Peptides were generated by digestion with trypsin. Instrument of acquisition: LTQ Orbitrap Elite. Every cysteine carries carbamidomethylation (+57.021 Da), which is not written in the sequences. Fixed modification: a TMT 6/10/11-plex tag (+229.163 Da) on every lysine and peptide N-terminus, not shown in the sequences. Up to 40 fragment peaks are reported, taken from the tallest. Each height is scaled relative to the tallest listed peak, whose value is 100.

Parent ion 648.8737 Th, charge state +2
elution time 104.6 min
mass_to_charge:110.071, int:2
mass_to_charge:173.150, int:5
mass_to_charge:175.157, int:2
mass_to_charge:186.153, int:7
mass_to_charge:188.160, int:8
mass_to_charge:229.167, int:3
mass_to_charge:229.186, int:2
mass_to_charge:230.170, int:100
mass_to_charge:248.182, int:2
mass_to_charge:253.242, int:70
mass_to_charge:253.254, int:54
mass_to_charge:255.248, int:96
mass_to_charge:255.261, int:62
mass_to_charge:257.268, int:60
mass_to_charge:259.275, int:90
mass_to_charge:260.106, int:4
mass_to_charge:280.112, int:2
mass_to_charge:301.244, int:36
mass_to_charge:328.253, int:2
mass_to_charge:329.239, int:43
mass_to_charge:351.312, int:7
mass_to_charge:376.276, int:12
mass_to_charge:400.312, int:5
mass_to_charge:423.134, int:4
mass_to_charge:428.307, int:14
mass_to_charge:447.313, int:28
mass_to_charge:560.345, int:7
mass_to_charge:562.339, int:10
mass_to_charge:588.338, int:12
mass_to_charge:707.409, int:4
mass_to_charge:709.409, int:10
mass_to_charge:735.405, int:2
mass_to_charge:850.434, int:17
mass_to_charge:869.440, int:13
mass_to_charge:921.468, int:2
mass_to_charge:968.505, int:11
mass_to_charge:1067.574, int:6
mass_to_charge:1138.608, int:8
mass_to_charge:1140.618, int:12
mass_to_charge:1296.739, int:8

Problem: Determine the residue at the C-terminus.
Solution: Lysine, symbol K.

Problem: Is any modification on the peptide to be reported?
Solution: No modifications to list.

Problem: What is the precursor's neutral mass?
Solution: With 1.00728 as the proton mass, (m/z − 1.00728) × 2 = 1295.733 Da.

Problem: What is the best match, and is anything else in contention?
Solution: VAMGFDAK, 0.99

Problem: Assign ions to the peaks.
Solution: 230.17 = cleaved tag; 329.24 = b(1); 301.24 = a(1); 447.31 = y(2); 850.43 = b(6); 376.28 = y(1); 588.34 = b(4); 968.51 = y(7); 562.34 = y(3); 709.41 = y(4); 1296.74 = precursor; 560.35 = a(4); 707.41 = a(5); 260.11 = internal AMG; 735.41 = b(5); 921.47 = b(7)

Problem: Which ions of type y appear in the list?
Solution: y1, y2, y3, y4 and y7.

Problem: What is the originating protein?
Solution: Uncharacterized protein (MGAL_10B015329, A0A8B6FEK6), residues 48 to 55.

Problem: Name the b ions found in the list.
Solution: b1, b4, b5, b6 and b7.